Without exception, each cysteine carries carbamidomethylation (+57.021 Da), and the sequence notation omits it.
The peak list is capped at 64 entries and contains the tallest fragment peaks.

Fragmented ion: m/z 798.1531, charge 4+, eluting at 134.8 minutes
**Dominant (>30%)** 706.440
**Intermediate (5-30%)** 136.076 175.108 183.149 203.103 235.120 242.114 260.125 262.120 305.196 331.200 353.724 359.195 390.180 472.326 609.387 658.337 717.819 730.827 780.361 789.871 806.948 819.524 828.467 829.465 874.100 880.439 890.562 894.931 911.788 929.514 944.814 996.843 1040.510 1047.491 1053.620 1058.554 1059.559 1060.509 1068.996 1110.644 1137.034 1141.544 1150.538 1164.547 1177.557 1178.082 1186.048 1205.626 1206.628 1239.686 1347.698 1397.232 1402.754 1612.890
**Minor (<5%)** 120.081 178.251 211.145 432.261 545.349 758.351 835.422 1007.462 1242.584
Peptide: TTGVVLDSGDGVTHTVPIYEGYALPHAILR plus a calcium ion in place of two protons (+37.947 Da), site not determined
P(correct): 40%
Measured neutral mass: 3188.583 Da
Ion assignments: 472.33 -> y4, 609.39 -> y5, 305.20 -> y5++, 706.44 -> y6, 353.72 -> y6++, 819.52 -> y7, 890.56 -> y8, 1053.62 -> y9, 1110.64 -> y10, 1239.69 -> y11, 1402.75 -> y12, 1612.89 -> y14, 806.95 -> y14++, 203.10 -> b2, 260.13 -> b3, 359.20 -> b4, 1069.00 -> b21++, 1150.54 -> b22++, 1186.05 -> b23++, 1242.58 -> b24++, 242.11 -> b3-H2O, 730.83 -> b15-H2O++, 780.36 -> b16-H2O++, 175.11 -> a2, 331.20 -> a4, 183.15 -> int(PI-CO), 211.15 -> int(PI), 235.12 -> int(PH), 136.08 -> immonium Y

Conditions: The sample originates from Caenorhabditis elegans. The sample was digested using trypsin. The mass spectrometer used was Orbitrap Fusion Lumos, with HCD as the fragmentation method.